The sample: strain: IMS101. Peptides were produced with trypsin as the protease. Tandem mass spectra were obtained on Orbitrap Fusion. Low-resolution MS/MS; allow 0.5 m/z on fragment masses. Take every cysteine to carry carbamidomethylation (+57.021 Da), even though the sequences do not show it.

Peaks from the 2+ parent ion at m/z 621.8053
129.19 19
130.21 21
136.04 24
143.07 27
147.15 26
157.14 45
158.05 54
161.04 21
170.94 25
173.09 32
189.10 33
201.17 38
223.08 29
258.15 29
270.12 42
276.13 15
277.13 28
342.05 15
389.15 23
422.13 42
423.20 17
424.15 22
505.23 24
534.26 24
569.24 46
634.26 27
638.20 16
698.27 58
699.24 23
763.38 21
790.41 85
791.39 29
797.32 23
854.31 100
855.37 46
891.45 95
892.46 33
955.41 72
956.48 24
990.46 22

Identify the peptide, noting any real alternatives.
STVTGVEM[Oxidation]FQK
Assignment confidence: confident, 99%
Not ruled out: none in contention

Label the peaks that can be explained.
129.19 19 ?
130.21 21 ?
136.04 24 ?
143.07 27 ?
147.15 26 y1
157.14 45 ?
158.05 54 ?
161.04 21 a2
170.94 25 b2-H2O
173.09 32 ?
189.10 33 b2
201.17 38 ?
223.08 29 ?
258.15 29 y2-NH3
270.12 42 b3-H2O
276.13 15 ?
277.13 28 ?
342.05 15 ?
389.15 23 b4
422.13 42 y3
423.20 17 ?
424.15 22 ?
505.23 24 ?
534.26 24 ?
569.24 46 y4
634.26 27 ?
638.20 16 ?
698.27 58 y5
699.24 23 y5 M+1
763.38 21 ?
790.41 85 ?
791.39 29 ?
797.32 23 y6
854.31 100 y7
855.37 46 y7 M+1
891.45 95 ?
892.46 33 ?
955.41 72 y8
956.48 24 y8 M+1
990.46 22 ?

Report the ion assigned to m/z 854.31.
The annotation at m/z 854.31 is y7, which stands for the last 7 residues (GVEMFQK), charge 1+.

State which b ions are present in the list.
b2 and b4.

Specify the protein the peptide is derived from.
Elongation factor Tu (tuf, Q118Z2), residues 264 to 274.

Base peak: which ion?
The identity of the m/z 854.31 peak is y7: the last 7 residues (GVEMFQK), charge 1+.